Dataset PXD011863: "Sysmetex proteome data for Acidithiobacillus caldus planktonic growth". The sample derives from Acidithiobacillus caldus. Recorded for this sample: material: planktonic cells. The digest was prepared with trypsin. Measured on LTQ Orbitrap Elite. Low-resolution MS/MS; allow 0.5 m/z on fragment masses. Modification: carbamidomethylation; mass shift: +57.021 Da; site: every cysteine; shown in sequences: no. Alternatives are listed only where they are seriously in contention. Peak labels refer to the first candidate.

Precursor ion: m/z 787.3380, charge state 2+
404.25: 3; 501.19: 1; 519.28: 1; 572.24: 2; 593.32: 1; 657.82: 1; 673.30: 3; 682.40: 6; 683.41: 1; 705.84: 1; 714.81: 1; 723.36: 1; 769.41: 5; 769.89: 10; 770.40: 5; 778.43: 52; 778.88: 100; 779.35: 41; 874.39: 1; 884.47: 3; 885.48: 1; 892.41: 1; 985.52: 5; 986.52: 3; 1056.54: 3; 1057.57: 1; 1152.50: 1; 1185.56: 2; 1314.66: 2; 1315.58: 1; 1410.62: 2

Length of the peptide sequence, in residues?
It has 13 residues.

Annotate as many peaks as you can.
y3 at 404.25, y4 at 519.28, y5 at 682.40, y7 at 884.47, y8 at 985.52, y9 at 1056.54, y10 at 1185.56, y11 at 1314.66, b8 at 892.41, b5-NH3 at 572.24, b6-NH3 at 673.30, b8-H2O at 874.39, b10-H2O at 1152.50, b12-NH3 at 1410.62, p-H2O 2+ at 778.43, y5 isotope at 683.41, y7 isotope at 885.48, y8 isotope at 986.52, y9 isotope at 1057.57, y11 isotope at 1315.58

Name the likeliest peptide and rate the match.
  QMEEATSDYDKEK 0.99

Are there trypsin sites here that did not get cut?
Yes, 1; the enzyme did not cut after K11.

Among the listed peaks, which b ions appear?
b8.